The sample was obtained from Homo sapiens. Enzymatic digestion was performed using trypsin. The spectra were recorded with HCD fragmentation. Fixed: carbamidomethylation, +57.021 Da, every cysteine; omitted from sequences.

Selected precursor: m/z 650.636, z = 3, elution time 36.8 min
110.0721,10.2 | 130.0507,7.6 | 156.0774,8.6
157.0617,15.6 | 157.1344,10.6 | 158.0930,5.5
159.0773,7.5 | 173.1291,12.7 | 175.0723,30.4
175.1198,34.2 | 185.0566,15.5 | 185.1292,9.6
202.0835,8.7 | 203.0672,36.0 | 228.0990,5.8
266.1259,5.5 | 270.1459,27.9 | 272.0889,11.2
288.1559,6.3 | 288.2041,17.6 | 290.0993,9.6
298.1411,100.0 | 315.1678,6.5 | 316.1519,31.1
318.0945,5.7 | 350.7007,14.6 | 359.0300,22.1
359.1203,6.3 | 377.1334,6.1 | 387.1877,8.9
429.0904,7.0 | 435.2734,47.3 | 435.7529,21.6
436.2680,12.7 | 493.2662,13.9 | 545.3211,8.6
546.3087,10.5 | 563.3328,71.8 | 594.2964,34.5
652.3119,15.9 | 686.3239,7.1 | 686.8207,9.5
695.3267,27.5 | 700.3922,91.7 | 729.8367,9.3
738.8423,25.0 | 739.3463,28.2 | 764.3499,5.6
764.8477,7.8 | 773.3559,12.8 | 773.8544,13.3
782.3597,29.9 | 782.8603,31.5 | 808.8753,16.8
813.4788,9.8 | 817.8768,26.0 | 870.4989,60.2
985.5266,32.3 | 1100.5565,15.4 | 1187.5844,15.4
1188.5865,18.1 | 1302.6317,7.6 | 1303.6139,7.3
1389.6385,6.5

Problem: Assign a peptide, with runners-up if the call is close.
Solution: N[Deamidated]SIASSSDSDDGLHQFLR (confident, 99%)

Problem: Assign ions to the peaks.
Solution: {"y1": 175.1198, "y2": 288.2041, "y3": 435.2734, "y4": 563.3328, "y5": 700.3922, "y5++": 350.7007, "y6": 813.4788, "y7": 870.4989, "y7++": 435.7529, "y8": 985.5266, "y8++": 493.2662, "y9": 1100.5565, "y10": 1187.5844, "y10++": 594.2964, "y12": 1389.6385, "y12++": 695.3267, "y13++": 738.8423, "y14++": 782.3597, "y15++": 817.8768, "b2": 203.0672, "b3": 316.1519, "b4": 387.1877, "y1-NH3": 158.0930, "y4-H2O": 545.3211, "y4-NH3": 546.3087, "y12-H2O++": 686.3239, "y13-H2O++": 729.8367, "y14-H2O++": 773.3559, "y15-H2O++": 808.8753, "b2-H2O": 185.0566, "b3-H2O": 298.1411, "a2": 175.0723, "a3": 288.1559, "int(IA-CO)": 157.1344, "int(AS)": 159.0773, "int(IA)": 185.1292, "int(HQ)": 266.1259, "int(SSD-H2O)": 272.0889, "int(SSD)": 290.0993, "int(DSD)": 318.0945, "int(SSSD)": 377.1334, "Imm-H": 110.0721, "y12-H2O++ isotope": 686.8207, "y13++ isotope": 739.3463, "y14-H2O++ isotope": 773.8544, "y14++ isotope": 782.8603, "y10 isotope": 1188.5865}

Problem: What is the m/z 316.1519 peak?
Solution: m/z 316.1519 is labelled b3, which refers to the first 3 residues (NSI), charge 1+.

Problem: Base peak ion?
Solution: Peak m/z 298.1411 -> b3-H2O: the first 3 residues (NSI), charge 1+ after loss of water.

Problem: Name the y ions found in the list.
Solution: y1, y2, y3, y4, y5, y6, y7, y8, y9, y10, y12, y13, y14 and y15.